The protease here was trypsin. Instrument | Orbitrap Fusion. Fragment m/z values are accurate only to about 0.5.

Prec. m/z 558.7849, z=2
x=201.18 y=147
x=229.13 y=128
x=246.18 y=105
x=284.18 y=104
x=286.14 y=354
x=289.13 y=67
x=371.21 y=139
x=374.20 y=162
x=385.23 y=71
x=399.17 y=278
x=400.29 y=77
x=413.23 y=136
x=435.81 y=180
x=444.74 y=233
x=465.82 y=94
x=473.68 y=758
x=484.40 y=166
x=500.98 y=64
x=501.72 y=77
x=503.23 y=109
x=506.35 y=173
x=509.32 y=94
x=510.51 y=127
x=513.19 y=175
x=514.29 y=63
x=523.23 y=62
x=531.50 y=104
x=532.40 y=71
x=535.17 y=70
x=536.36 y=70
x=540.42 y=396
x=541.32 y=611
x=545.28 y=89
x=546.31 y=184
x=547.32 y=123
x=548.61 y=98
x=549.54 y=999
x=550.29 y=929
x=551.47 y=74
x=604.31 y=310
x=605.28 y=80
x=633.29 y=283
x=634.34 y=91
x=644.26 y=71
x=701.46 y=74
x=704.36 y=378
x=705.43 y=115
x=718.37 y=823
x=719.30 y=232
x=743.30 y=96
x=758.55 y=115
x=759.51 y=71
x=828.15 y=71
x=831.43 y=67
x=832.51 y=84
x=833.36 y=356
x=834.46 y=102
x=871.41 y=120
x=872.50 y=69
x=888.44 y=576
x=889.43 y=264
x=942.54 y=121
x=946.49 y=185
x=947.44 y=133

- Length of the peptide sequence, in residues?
  It contains 10 residues.

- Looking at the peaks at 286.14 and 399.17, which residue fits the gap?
  Spacing 113.03 -> leucine or isoleucine (L/I), residue mass 113.08.

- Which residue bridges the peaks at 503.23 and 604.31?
  It works out to 101.08, which fits threonine (T) (residue mass 101.05).

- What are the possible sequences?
  DLGLNTDVNR [99%]

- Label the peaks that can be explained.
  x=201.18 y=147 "a2"
x=229.13 y=128 "b2"
x=246.18 y=105 "?"
x=284.18 y=104 "?"
x=286.14 y=354 "b3"
x=289.13 y=67 "y2"
x=371.21 y=139 "a4 or y3-NH3"
x=374.20 y=162 "?"
x=385.23 y=71 "?"
x=399.17 y=278 "b4"
x=400.29 y=77 "b4 M+1"
x=413.23 y=136 "?"
x=435.81 y=180 "?"
x=444.74 y=233 "y8++"
x=465.82 y=94 "?"
x=473.68 y=758 "?"
x=484.40 y=166 "?"
x=500.98 y=64 "?"
x=501.72 y=77 "?"
x=503.23 y=109 "y4"
x=506.35 y=173 "?"
x=509.32 y=94 "?"
x=510.51 y=127 "?"
x=513.19 y=175 "b5"
x=514.29 y=63 "b5 M+1"
x=523.23 y=62 "?"
x=531.50 y=104 "?"
x=532.40 y=71 "?"
x=535.17 y=70 "?"
x=536.36 y=70 "?"
x=540.42 y=396 "?"
x=541.32 y=611 "?"
x=545.28 y=89 "?"
x=546.31 y=184 "?"
x=547.32 y=123 "?"
x=548.61 y=98 "?"
x=549.54 y=999 "p-H2O++"
x=550.29 y=929 "?"
x=551.47 y=74 "?"
x=604.31 y=310 "y5"
x=605.28 y=80 "y5 M+1"
x=633.29 y=283 "?"
x=634.34 y=91 "?"
x=644.26 y=71 "?"
x=701.46 y=74 "?"
x=704.36 y=378 "?"
x=705.43 y=115 "?"
x=718.37 y=823 "y6"
x=719.30 y=232 "y6 M+1"
x=743.30 y=96 "?"
x=758.55 y=115 "?"
x=759.51 y=71 "?"
x=828.15 y=71 "?"
x=831.43 y=67 "y7"
x=832.51 y=84 "?"
x=833.36 y=356 "?"
x=834.46 y=102 "?"
x=871.41 y=120 "y8-NH3"
x=872.50 y=69 "y8-NH3 M+1"
x=888.44 y=576 "y8"
x=889.43 y=264 "y8 M+1"
x=942.54 y=121 "b9"
x=946.49 y=185 "?"
x=947.44 y=133 "?"

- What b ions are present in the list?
  b2, b3, b4, b5 and b9.

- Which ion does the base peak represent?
  It is p-H2O++ at m/z 549.54: the whole peptide after loss of water.